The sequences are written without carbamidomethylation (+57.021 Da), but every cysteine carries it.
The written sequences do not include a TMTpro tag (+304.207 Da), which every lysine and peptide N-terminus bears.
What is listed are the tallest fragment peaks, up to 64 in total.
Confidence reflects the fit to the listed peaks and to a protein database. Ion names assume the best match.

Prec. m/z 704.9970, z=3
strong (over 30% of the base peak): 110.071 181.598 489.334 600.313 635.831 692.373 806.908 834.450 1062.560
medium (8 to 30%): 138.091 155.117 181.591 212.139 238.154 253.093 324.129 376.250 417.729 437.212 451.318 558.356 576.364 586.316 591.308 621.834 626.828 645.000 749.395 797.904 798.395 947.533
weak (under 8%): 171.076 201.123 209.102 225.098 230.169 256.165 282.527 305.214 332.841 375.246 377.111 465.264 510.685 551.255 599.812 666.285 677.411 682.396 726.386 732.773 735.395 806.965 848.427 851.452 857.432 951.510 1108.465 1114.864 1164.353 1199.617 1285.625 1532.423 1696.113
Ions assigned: 110.071 [imm. H] | 201.123 [int(IS)] | 209.102 [int(HA)] | 225.098 [int(DH-CO)] | 253.093 [int(DH)] | 305.214 [tag ion] | 324.129 [int(DHA)] | 376.250 [b1] | 377.111 [int(NDM[+15.9949])] | 437.212 [int(LDHA)] | 489.334 [b2] | 558.356 [b3-H2O] | 576.364 [b3] | 591.308 [b8-H2O++] | 600.313 [b8++] | 626.828 [b9-H2O++] | 635.831 [b9++] | 692.373 [b10++] | 749.395 [b11++] | 797.904 [b12-H2O++] | 798.395 [b12-NH3++] | 806.908 [b12++] | 834.450 [b5] | 947.533 [b6] | 1062.560 [b7] | 1199.617 [b8]
First choice: AISEELDHALNDM[+15.9949]TSM[+15.9949]
Reliability: 99%
Modified residues: oxidation on M13 and oxidation on M16
Theoretical neutral mass: 2111.9676 Da
Mass error: +0.8 ppm
Explained intensity: 65%
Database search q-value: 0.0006
Source protein: Tropomyosin 1, alpha (Tpm1, Q8BSH3)
Residues: 269-284
Stretches of unproven order: M13-M16

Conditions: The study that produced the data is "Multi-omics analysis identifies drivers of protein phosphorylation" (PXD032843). The sample derives from Mus musculus. Recorded for this sample: strain: Collaborative Cross strains (mixed in multiplex); material: heart; treatment: fasted 6 hours; extract: Fe-NTA phosphopeptide enrichment; multiplexed samples: male and female mice of 58 Collaborative Cross strains plus pooled reference. Protease: trypsin. The fragments were produced by HCD.